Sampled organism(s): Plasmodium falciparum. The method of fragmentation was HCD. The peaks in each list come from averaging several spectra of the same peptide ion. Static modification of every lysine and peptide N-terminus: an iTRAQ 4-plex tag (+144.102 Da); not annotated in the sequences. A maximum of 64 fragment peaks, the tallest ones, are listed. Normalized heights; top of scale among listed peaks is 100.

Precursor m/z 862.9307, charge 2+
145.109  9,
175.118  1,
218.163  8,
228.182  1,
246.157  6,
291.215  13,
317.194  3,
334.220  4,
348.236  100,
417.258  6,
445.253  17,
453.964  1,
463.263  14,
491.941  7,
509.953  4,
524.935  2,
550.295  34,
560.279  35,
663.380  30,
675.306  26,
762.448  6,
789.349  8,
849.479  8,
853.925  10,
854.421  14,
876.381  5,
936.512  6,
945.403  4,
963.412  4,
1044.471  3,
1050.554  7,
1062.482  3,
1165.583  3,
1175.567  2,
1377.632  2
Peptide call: TAQDDNSSVLSDGK
P(correct): 0.99
Runners-up: none close
Mods: only the fixed ones
Theoretical neutral mass: 1723.8468 Da
Explained intensity: 95%
Bond coverage: 13 of 13
Peak assignments:
- 145.11: intact tag
- 218.16: a1
- 246.16: b1
- 291.22: y1
- 317.19: b2
- 348.24: y2
- 417.26: a3
- 445.25: b3
- 463.26: y3
- 550.30: y4
- 560.28: b4
- 663.38: y5
- 675.31: b5
- 762.45: y6
- 789.35: b6
- 849.48: y7
- 853.93: p-H2O^2
- 854.42: p-NH3^2
- 876.38: b7
- 936.51: y8
- 945.40: b8-H2O
- 963.41: b8
- 1044.47: b9-H2O
- 1050.55: y9
- 1062.48: b9
- 1165.58: y10
- 1175.57: b10
- 1377.63: b12